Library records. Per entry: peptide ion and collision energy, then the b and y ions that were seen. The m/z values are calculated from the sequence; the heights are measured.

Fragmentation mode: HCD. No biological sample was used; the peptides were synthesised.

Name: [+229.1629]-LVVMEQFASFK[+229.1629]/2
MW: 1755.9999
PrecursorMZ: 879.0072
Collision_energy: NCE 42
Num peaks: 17
343.25 100 b1
376.28 33 y1
442.32 74 b2
523.34 15 y2
541.39 41 b3
610.38 18 y3
672.43 14 b4
681.41 12 y4
801.47 14 b5
828.48 8 y5
929.53 10 b6
956.54 3 y6
1076.60 4 b7
1085.58 3 y7
1147.64 2 b8
1216.62 4 y8
1315.69 2 y9

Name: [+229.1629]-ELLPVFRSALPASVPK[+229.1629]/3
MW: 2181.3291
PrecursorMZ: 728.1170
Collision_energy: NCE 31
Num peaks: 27
237.17 5 y2++
359.21 25 b1
376.28 7 y1
414.26 15 y6++
472.30 22 b2
473.33 100 y2
542.84 21 b7++
572.40 7 y3
585.38 43 b3
621.87 9 b9++
627.89 2 y10++
659.43 10 y4
678.42 34 b10++
682.43 1 b4
701.42 3 y11++
762.46 7 b12++
781.50 10 b5
799.48 44 y13++
805.98 19 b13++
827.52 34 y6
855.51 27 b14++
856.03 32 y14++
912.57 18 y15++
1011.64 3 y8
1098.67 4 y9
1355.82 5 b10
1711.05 1 y14

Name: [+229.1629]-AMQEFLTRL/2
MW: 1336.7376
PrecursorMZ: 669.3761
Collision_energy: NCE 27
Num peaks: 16
132.10 2 y1
288.20 5 y2
301.21 46 b1
389.25 8 y3
432.25 21 b2
502.33 6 y4
560.31 12 b3
603.83 100 b8++
649.40 48 y5
689.35 68 b4
778.45 6 y6
836.42 22 b5
906.50 10 y7
949.50 21 b6
1037.54 16 y8
1050.55 9 b7